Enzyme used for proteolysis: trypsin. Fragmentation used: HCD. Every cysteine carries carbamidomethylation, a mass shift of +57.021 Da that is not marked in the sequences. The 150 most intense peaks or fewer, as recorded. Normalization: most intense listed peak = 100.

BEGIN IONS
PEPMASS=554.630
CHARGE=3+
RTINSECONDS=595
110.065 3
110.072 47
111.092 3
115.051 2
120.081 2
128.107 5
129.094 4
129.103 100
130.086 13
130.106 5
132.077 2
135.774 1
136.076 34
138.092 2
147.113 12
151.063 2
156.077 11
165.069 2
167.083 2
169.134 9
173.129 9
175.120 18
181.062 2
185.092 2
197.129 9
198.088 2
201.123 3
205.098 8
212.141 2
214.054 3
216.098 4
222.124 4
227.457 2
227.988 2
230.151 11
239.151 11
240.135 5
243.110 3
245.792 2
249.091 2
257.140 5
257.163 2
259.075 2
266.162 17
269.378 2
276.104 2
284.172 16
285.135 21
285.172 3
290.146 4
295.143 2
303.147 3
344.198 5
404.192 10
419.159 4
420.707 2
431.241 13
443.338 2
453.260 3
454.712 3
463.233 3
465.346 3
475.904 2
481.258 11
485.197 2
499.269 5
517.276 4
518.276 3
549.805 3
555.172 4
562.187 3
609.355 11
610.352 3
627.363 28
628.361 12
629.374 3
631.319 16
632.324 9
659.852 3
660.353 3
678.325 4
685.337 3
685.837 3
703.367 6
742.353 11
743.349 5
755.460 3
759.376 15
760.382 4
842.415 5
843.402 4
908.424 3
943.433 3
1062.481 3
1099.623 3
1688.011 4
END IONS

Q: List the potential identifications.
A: KQSGYGGQTKPVFHK - almost certain

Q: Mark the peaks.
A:
110.072 H immonium
120.081 F immonium
129.103 y1-H2O
130.086 y1-NH3
130.106 y1-H2O+i
136.076 Y immonium
147.113 y1
239.151 b2-H2O
240.135 b2-NH3
243.110 int. GGQ
257.163 b2
266.162 y2-H2O
284.172 y2
285.172 y2+i
344.198 b3
431.241 y3
481.258 int. PVFH
549.805 y10^2
627.363 y5
628.361 y5+i
659.852 y12^2
660.353 y12^2+i
678.325 b7
703.367 y13^2
755.460 y6
Likely interfering peptide: VTM[+15.9949]QNLNDR (2+, m/z 553.77): y1 175.120, b2 201.123, y2 290.146, y3 404.192, y4 517.276, y5 631.319, y6 759.376